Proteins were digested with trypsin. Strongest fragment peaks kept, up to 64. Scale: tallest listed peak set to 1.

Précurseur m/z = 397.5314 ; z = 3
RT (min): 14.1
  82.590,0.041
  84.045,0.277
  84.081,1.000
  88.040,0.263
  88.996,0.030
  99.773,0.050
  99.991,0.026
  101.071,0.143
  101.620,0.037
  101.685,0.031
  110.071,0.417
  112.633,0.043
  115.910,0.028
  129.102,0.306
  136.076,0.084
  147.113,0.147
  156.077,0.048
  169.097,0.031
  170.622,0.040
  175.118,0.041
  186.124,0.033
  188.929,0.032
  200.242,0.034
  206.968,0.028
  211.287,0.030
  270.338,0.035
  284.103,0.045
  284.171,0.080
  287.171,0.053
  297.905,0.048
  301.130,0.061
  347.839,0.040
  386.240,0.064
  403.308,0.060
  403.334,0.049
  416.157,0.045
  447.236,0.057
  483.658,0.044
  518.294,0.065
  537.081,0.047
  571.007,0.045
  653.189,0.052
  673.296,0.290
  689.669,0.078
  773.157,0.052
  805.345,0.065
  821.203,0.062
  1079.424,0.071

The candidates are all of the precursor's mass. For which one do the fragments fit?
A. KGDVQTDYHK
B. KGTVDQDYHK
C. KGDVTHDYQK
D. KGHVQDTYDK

B, sequence KGTVDQDYHK.

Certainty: 0.99
Fragment annotation: y1 147.113 | y2 284.171 | y3 447.236 | y6 805.345 | b2 186.124 | b3 287.171 | b4 386.240 | y1-H2O 129.102 | y5-NH3 673.296 | b2-NH3 169.097 | internal-DYH 416.157 | immonium Q-NH3 84.045 | immonium K-NH3 84.081 | immonium D 88.040 | immonium Q 101.071 | immonium H 110.071 | immonium Y 136.076